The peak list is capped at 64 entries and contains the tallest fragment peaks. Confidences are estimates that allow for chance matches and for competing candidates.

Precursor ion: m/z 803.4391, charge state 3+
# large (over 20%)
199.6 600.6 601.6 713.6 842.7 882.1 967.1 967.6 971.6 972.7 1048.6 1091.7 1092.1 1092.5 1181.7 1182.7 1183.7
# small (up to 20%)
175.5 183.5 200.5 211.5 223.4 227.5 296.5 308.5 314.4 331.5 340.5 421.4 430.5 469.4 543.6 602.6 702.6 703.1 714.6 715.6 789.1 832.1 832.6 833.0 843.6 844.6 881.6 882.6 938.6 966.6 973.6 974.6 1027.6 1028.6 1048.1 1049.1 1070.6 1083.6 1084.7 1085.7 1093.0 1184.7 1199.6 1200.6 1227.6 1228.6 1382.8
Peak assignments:
* 600.6 = y6
* 1091.7 = y21++
* 971.6 = y9
* 713.6 = y7
* 1181.7 = y11
* 842.7 = y8
* 881.6 = y17++
* 1027.6 = b10
* 966.6 = y19++
* 832.1 = y16++
* 331.5 = y3
* 1028.6 = b10 isotope
* 430.5 = y4
* 1084.7 = y10
* 1227.6 = b12
* 543.6 = y5
* 1048.1 = y20++
* 1228.6 = b12 isotope
Proposed sequence: LISYGIVSGDVTPIEEIGLVGVR, carrying a sodium ion in place of a proton (+21.982 Da) at an undetermined site (90%)
Protein match: Phycobilisome protein (Tery_3650, Q10YG0); Position in protein: 91-113; Protein's organism: Trichodesmium erythraeum; Measured neutral mass: 2407.295 Da

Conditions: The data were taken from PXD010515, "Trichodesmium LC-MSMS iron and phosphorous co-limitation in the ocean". Sample: Trichodesmium erythraeum IMS101. Proteins extracted, embedded in polyacrylamide tube gel, reduced, alkylated, trypsin digested, peptides extracted; label-free LC-MS/MS on Orbitrap Fusion. Sample details: strain: IMS101. Digestion enzyme: trypsin. The spectra were recorded on Orbitrap Fusion. Fragment masses are of low resolution, good to about 0.5 m/z.